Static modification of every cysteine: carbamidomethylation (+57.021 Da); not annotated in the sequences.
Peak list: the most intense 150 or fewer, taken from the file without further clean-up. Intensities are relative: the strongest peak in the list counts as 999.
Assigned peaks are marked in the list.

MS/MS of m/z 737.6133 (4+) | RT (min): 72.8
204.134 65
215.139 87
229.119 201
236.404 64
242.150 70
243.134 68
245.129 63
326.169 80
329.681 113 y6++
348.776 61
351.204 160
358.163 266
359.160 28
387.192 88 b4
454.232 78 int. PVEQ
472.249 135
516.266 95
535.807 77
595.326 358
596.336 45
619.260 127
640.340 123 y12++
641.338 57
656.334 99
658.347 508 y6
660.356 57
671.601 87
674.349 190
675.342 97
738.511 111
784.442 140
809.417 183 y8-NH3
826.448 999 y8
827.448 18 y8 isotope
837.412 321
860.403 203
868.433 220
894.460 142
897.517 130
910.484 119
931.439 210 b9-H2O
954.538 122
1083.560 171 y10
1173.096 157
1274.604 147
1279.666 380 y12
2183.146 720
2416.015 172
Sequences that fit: {"ASEVASFEQVDVSATFPVEQPAPESGLR": "60%"}
Measured neutral mass: 2946.424 Da

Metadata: Origin (species): Candida albicans. Conditions of this sample: strain: T0; genotype: wild type; material: cells; medium: YPD; time: exponential phase (OD 1.0-1.5). Digestion enzyme: trypsin. MS/MS acquired on Q Exactive.